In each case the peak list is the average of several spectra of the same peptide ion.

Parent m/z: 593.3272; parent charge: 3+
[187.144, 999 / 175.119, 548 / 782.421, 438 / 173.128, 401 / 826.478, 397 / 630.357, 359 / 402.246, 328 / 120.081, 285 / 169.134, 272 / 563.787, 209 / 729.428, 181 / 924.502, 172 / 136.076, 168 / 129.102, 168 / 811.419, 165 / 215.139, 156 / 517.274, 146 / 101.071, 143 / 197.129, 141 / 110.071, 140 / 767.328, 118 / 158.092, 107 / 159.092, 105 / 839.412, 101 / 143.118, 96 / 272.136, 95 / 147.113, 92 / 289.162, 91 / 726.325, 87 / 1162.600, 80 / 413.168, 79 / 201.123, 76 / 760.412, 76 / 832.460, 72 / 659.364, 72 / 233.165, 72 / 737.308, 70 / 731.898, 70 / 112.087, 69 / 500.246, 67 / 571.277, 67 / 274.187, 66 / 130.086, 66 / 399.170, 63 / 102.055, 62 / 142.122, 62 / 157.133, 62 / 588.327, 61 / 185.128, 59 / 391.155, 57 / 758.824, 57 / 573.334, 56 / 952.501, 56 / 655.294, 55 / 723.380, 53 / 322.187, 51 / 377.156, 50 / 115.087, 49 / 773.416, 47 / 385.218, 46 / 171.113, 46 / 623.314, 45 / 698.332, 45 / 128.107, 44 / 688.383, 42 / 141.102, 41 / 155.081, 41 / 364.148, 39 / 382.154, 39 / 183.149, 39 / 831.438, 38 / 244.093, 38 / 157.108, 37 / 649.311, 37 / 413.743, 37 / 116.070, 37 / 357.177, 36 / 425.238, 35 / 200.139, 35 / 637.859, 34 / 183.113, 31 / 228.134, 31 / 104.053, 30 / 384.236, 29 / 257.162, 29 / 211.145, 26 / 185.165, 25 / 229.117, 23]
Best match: TITSTEALLPVLDQVR and a sodium ion in place of a proton (+21.982 Da), position not fixed by the fragments
Conf.: 0.99
Also possible: none in contention
Annotated peaks: 101.071 imm. Q | 112.087 imm. R-NH3 | 157.108 y1-H2O | 157.133 int. AL-CO | 158.092 y1-NH3 | 175.119 y1 | 183.149 int. LP-CO | 185.128 int. AL | 187.144 a2 | 197.129 b2-H2O | 200.139 int. QV-CO | 201.123 int. LD-CO | 211.145 int. LP | 215.139 b2 | 228.134 int. QV | 229.117 int. LD | 244.093 int. DQ | 257.162 y2-NH3 | 274.187 y2 | 357.177 int. LDQ | 384.236 y3-H2O | 402.246 y3 | 413.743 y7^2 | 425.238 int. PVLD | 500.246 y4-NH3 | 517.274 y4 | 630.357 y5 | 637.859 y11^2 | 655.294 b6 | 688.383 y12^2 | 698.332 a7 | 723.380 y13-NH3^2 | 726.325 b7 | 729.428 y6 | 731.898 y13^2 | 773.416 y14-H2O^2 | 782.421 y14^2 | 811.419 a8 | 826.478 y7 | 839.412 b8 | 924.502 a9 | 952.501 b9

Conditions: The analysed material came from Escherichia coli. Fragmentation = HCD.